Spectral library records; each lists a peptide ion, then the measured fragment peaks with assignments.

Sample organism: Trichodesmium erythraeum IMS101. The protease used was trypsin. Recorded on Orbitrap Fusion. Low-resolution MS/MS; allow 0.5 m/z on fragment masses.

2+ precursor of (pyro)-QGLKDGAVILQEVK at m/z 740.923
128.79 / 33
129.12 / 61
136.01 / 41
147.06 / 32 y1
173.04 / 33
175.04 / 45
187.06 / 43
221.00 / 48
225.02 / 35
246.11 / 45 y2
281.00 / 53
299.04 / 35
340.89 / 49
355.02 / 40
357.08 / 34
357.99 / 36
358.92 / 33
375.03 / 31 y3
414.96 / 62
525.18 / 68 b5
527.28 / 31
529.20 / 100
583.27 / 32
635.22 / 83 b7-H2O
647.13 / 33
649.65 / 31
652.94 / 37
658.54 / 41
664.16 / 34
686.68 / 43
700.62 / 35
712.24 / 38
752.29 / 37 b8
760.25 / 53
775.66 / 43
865.31 / 44 b9
956.52 / 43 y9
978.42 / 42 b10
1049.45 / 59
1071.39 / 42 y10
Match confidence: very high

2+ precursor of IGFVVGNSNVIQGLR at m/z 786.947
171.05 / 11 b2
175.09 / 8 y1
205.03 / 5
219.06 / 9
259.07 / 6
273.11 / 9
304.06 / 19
318.11 / 30 b3
345.17 / 13 y3
372.08 / 6
389.16 / 14 a4
403.06 / 7
417.16 / 10 b4
455.19 / 5 y4-H2O
472.11 / 4
473.18 / 12 y4
586.26 / 19 y5
587.25 / 6 y5 isotope
659.42 / 6 a7
685.33 / 10 y6
708.38 / 5
756.34 / 6 b8-H2O
799.42 / 12 y7
819.10 / 5
886.43 / 21 y8
887.40 / 5 y8 isotope
1000.42 / 15 y9
1001.50 / 7 y9 isotope
1040.39 / 13 y10-NH3
1041.44 / 9 y10-NH3 isotope
1057.46 / 100 y10
1058.45 / 45 y10 isotope
1058.89 / 4
1059.44 / 8
1139.49 / 9 y11-NH3
1156.50 / 63 y11
1157.50 / 38 y11 isotope
1158.49 / 6
1255.57 / 9 y12
1256.60 / 7 y12 isotope
Match confidence: very high

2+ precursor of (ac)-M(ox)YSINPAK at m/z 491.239
129.09 / 45 y1-H2O
136.04 / 43 Imm-Y
147.02 / 61 y1
175.14 / 39
186.01 / 25
189.94 / 100 b1
199.02 / 46
201.25 / 24
222.98 / 58
233.05 / 32
244.10 / 27
301.08 / 35
315.19 / 78 y3
358.72 / 27
368.11 / 53
414.51 / 36
422.39 / 25
429.20 / 50 y4
433.90 / 25
441.12 / 26
444.15 / 34
449.65 / 31
457.28 / 26
459.16 / 32
466.30 / 30
470.07 / 23
473.01 / 28
487.15 / 31
495.04 / 24
513.03 / 28
528.20 / 25
530.17 / 23
585.27 / 31
599.24 / 24
601.21 / 54
608.08 / 24
623.29 / 26
628.13 / 23
629.26 / 50 y6
792.30 / 37 y7
Match confidence: very high